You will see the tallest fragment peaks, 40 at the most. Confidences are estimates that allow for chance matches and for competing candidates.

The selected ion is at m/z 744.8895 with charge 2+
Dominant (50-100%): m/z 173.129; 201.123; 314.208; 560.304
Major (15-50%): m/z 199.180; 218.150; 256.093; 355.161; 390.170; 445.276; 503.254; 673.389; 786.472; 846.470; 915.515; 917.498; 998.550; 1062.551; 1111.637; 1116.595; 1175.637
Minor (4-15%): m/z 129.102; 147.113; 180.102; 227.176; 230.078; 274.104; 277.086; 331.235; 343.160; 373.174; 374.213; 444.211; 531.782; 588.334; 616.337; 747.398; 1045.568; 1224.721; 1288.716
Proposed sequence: [Formyl]-ASSVAQAVTTLQER (prob. 30%) or something unlisted (prob. 70%)
Explained peaks:
  256.093 b3-H2O
  274.104 b3
  355.161 b4-H2O
  373.174 b4
  444.211 b5
  747.398 y6
  846.470 y7
  917.498 y8
  1045.568 y9
  1116.595 y10

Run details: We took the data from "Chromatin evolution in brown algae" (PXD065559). Conditions of this sample: organism: Undaria pinnatifida; medium: Provasoli enriched seawater; extract: acid-extracted histones, in-gel trypsin digest; method: Orbitrap Astral, data-dependent acquisition. Protein digestion was performed with trypsin. The technique used to fragment the peptides was HCD.